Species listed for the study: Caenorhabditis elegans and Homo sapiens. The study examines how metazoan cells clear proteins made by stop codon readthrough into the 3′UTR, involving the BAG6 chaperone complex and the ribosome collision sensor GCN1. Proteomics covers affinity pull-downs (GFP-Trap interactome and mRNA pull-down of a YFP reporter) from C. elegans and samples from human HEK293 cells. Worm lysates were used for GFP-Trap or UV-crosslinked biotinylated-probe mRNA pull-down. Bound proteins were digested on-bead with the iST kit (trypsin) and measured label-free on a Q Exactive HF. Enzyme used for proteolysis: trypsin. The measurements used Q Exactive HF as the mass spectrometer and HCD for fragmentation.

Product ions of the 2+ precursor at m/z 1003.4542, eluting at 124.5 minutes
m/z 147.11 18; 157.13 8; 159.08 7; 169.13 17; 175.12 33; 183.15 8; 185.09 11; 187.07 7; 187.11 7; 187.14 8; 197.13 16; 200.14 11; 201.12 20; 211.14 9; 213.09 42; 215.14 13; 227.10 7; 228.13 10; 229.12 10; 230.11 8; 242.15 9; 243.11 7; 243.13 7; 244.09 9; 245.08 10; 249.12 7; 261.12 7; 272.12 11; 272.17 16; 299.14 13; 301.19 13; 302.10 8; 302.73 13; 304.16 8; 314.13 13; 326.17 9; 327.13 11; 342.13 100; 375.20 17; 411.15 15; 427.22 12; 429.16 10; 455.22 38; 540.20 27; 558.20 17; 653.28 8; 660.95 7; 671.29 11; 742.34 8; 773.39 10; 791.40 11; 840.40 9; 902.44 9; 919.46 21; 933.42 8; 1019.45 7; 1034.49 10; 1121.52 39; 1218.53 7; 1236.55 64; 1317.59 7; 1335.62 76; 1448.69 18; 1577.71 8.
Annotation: 175.12 -> y1 +R | 304.16 -> y2 +E | 375.20 -> y3 +A | 791.40 -> y6 +W[+15.9949]TL | 919.46 -> y7 +Q | 1034.49 -> y8 +D | 1121.52 -> y9 +S | 1236.55 -> y10 +D | 1335.62 -> y11 +V | 1448.69 -> y12 +I | 314.13 -> b3 +ESP | 429.16 -> b4 +D | 558.20 -> b5 +E | 671.29 -> b6 +I | 773.39 -> y6-H2O | 902.44 -> y7-NH3 | 1218.53 -> y10-H2O | 1317.59 -> y11-H2O | 411.15 -> b4-H2O | 540.20 -> b5-H2O | 653.28 -> b6-H2O | 185.09 -> internal SP | 187.14 -> internal TL-CO | 197.13 -> internal TL-H2O | 213.09 -> internal PD | 215.14 -> internal TL | 243.13 -> internal EI | 244.09 -> internal DQ | 245.08 -> internal DE | 342.13 -> internal PDE | 455.22 -> internal PDEI
Peptide call: ESPDEIVDSDQW[+15.9949]TLAER
Posterior probability: 70%